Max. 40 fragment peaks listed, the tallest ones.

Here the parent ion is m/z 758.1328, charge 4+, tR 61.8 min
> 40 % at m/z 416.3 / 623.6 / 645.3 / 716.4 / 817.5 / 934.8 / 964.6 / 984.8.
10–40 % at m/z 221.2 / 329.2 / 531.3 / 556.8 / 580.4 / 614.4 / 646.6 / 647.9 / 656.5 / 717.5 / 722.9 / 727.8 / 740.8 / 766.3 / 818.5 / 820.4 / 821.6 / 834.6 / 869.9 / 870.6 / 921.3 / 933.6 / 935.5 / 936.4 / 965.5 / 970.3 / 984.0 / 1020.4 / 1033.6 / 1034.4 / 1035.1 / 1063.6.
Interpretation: SYWK(+14.02)ALGISPFHEHAEVVFTANDSGPR, 80%
Neutral mass: 3028.502 Da
Matched peaks: 329.2: y3, 416.3: y4, 531.3: y5, 556.8: b14^3, 580.4: b15^3, 623.6: b16^3, 645.3: y6, 646.6: y12^2, 656.5: b17^3, 716.4: y7, 717.5: y7 13C, 766.3: b13^2, 817.5: y8, 818.5: y8 13C, 820.4: b7, 834.6: b14^2, 869.9: b15^2, 933.6: b8, 934.8: b16^2, 964.6: y9, 965.5: y9 13C, 984.0: b17^2, 1033.6: b18^2, 1063.6: y10

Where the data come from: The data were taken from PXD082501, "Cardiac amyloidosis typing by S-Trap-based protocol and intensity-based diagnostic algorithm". Material from Homo sapiens was analysed. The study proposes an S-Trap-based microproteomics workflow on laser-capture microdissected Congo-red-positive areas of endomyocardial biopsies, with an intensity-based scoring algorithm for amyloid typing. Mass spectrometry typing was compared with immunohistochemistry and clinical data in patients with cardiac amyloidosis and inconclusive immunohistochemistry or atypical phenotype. Sample conditions: material: endomyocardial biopsy, amyloid-rich microdissected area; clinical group: cardiac amyloidosis; extract: S-Trap tryptic digest. Cleaved with trypsin. Tandem mass spectra were obtained on Orbitrap Fusion by means of HCD fragmentation. The fragment scans are low resolution (about ±0.5 m/z).